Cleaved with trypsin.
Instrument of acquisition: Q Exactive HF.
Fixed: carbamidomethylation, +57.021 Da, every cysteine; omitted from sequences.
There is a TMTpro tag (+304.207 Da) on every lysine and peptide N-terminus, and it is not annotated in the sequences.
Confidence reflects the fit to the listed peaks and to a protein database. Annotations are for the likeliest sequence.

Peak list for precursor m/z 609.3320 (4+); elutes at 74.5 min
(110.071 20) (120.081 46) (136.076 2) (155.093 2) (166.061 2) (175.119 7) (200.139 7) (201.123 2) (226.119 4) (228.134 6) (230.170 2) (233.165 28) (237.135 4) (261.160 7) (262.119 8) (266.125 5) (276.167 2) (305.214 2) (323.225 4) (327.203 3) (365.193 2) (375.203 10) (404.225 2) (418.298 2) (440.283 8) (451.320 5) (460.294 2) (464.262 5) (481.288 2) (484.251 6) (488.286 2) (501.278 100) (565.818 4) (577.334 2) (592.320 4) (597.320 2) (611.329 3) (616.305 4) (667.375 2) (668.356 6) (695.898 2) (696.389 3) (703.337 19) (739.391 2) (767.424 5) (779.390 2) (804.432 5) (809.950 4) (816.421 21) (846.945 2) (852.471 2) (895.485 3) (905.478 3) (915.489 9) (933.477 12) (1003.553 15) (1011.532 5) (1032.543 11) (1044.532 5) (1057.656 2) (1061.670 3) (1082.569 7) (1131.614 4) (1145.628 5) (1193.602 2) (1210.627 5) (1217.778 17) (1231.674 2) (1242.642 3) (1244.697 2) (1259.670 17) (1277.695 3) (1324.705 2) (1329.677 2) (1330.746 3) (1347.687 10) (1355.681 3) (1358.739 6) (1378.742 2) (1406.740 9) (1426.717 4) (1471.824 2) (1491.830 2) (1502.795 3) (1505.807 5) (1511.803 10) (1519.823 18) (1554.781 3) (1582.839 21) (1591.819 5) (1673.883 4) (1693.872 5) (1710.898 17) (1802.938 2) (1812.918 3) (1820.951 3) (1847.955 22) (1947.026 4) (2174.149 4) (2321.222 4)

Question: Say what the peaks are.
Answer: 110.071 is imm(H), 120.081 is imm(F), 136.076 is imm(Y), 175.119 is y1, 276.167 is y2, 305.214 is cleaved tag, 327.203 is int NLV, 365.193 is int VHQ, 375.203 is int FNL, 404.225 is y3, 418.298 is b1, 464.262 is int NLVH, 484.251 is y4-NH3, 501.278 is y4, 616.305 is y5, 695.898 is b9^2, 703.337 is y6, 809.950 is b11^2, 816.421 is y7, 915.489 is y8, 1044.532 is y9, 1491.830 is a10, 1502.795 is b10-NH3, 1519.823 is b10

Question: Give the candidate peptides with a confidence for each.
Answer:
1. LFNLVHQAYEVLSDPQTR (99%)

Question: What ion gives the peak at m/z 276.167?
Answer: You are looking at y2 at m/z 276.167, which corresponds to the last 2 residues (TR), charge 1+.

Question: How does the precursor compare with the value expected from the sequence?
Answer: The calculated m/z comes out at 609.3317, for an error of +0.5 ppm.